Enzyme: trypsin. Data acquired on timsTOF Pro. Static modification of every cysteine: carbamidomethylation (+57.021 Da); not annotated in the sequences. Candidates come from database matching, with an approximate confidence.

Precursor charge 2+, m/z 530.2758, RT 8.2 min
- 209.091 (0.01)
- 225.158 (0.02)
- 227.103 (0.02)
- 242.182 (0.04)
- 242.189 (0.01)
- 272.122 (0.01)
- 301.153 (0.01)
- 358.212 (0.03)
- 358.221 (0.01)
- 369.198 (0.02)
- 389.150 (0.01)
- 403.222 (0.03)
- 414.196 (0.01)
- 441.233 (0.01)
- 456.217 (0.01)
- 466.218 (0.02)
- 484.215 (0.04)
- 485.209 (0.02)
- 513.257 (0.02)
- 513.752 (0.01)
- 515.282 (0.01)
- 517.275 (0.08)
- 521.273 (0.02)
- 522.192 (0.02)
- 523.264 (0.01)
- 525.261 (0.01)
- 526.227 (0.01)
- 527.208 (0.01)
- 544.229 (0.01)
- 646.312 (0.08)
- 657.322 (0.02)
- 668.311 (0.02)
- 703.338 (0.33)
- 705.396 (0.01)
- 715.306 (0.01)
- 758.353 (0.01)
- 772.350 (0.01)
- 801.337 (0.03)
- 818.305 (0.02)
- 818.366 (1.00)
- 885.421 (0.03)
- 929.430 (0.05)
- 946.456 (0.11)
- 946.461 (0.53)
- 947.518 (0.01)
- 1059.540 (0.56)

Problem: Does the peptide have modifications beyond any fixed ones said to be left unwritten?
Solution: None to report.

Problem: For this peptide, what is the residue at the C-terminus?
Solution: It is arginine (R).

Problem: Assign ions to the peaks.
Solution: {"517.28": "y4", "646.31": "y5 +E", "703.34": "y6 +G", "818.37": "y7 +D", "946.46": "y8 +K", "242.19": "b2 +IK", "657.32": "b6", "885.42": "b8 +ID", "801.34": "y7-NH3", "929.43": "y8-NH3", "225.16": "b2-NH3", "525.26": "b5-H2O", "521.27": "prec-H2O²⁺", "1059.54": "prec", "301.15": "internal KDG", "414.20": "internal GENI"}

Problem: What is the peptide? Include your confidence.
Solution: IKDGENIDR
Match confidence: firm
Not ruled out: none

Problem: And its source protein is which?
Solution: Small ribosomal subunit protein bS21 (rpsU, A5FIL0), residues 6 to 14.

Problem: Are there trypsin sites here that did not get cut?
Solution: The chain stayed uncut after K2, which makes 1.